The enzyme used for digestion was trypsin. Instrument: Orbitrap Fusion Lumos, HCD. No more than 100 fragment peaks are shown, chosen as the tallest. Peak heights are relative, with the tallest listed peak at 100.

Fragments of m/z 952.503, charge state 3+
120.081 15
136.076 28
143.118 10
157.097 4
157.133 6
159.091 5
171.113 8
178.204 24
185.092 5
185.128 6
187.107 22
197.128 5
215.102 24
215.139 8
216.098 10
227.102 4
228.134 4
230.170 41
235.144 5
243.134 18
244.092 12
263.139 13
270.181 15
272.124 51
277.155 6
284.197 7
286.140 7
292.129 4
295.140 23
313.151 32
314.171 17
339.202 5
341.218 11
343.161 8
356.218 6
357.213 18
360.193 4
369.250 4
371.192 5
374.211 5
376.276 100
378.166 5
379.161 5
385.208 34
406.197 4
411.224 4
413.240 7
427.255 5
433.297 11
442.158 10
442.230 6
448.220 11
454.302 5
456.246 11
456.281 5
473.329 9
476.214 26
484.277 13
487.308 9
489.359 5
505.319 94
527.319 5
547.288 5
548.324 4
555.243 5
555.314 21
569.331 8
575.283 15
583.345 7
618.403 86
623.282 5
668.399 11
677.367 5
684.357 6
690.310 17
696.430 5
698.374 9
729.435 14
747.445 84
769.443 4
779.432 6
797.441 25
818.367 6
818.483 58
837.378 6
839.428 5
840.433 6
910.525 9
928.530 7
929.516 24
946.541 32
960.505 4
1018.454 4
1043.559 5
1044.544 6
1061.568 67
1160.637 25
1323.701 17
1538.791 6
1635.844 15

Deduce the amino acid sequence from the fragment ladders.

The precursor, m/z 952.503 with charge state 3+, has neutral mass 2854.487 Da.

y ladder, starting at 19.018 for water plus a proton, read from the C-terminus:
y1 376.276: +357.258 = K(+229.16)
y2 505.319: +129.043 = E
y3 618.403: +113.084 = L/I
y4 747.445: +129.042 = E
y5 818.483: +71.038 = A
y6 946.541: +128.058 = Q
y7 1061.568: +115.027 = D
y8 1160.637: +99.069 = V
y9 1323.701: +163.064 = Y
y11 1538.791: +215.090 = a gap consistent with N + T, or Q + S
y12 1635.844: +97.053 = P
Whole peptide (MH+) minus the last y ion: 1219.65 = an open gap

Starting from a proton (1.007), the b series reads from the N-terminus:
b2 215.102: +214.095 = a gap consistent with D + V
b3 272.124: +57.022 = G
b4 385.208: +113.084 = L/I
b5 484.277: +99.069 = V
b6 555.314: +71.037 = A
b7 668.399: +113.085 = L/I
b8 797.441: +129.042 = E
b9 910.525: +113.084 = L/I

Between the cleavages of b 910.525 and y 1635.844, by the precursor mass: 310.13 = a gap consistent with F + Y

Combined: {214.095}GLVALEL{310.13}P{215.090}YVDQAELEK(+229.16). These steps give only the mass of each gap. Read L as L or I.

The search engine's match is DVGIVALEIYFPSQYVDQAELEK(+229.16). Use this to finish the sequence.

214.095 Da is DV, whose residues add up to 214.095.
310.13 Da is YF, whose residues add up to 310.132.
215.090 Da is SQ, whose residues add up to 215.091.
Peptide mass: 2854.484 Da (calculated).

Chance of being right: 99%
Assignments: {"120.08": "imm(F)", "136.08": "imm(Y)", "143.12": "int(GI-CO)", "157.10": "int(VG)", "157.13": "int(AL-CO)", "171.11": "int(GI)", "185.09": "int(PS)", "185.13": "int(AL)", "187.11": "a2+", "215.10": "b2+", "215.14": "int(LE-CO)", "216.10": "int(SQ)", "230.17": "whole tag", "235.14": "int(YV-CO)", "243.13": "int(LE)", "244.09": "int(DQ)", "263.14": "int(YV)", "270.18": "int(VGI)", "272.12": "b3+", "277.16": "int(IY)", "284.20": "int(IVA)", "292.13": "int(QY)", "295.14": "int(PSQ-H2O)", "313.15": "int(PSQ)", "314.17": "int(ALE)", "341.22": "int(GIVA)", "343.16": "int(VDQ)", "356.22": "int(LEI)", "357.21": "a4+", "369.25": "int(VGIV)", "376.28": "y1+", "378.17": "int(YVD)", "379.16": "int(SQY)", "385.21": "b4+", "406.20": "int(EIY)", "413.24": "int(VALE)", "427.26": "int(ALEI)", "442.23": "int(QAEL)", "456.28": "a5+", "476.21": "int(PSQY)", "484.28": "b5+", "487.31": "y2-H2O+", "505.32": "y2+", "527.32": "a6+", "555.31": "b6+", "575.28": "int(PSQYV)", "618.40": "y3+", "668.40": "b7+", "690.31": "int(PSQYVD)", "729.44": "y4-H2O+", "747.45": "y4+", "769.44": "a8+", "779.43": "b8-H2O+", "797.44": "b8+", "818.48": "y5+", "910.53": "b9+", "928.53": "y6-H2O+", "929.52": "y6-NH3+", "946.54": "y6+", "1043.56": "y7-H2O+", "1044.54": "y7-NH3+", "1061.57": "y7+", "1160.64": "y8+", "1323.70": "y9+", "1538.79": "y11+", "1635.84": "y12+"}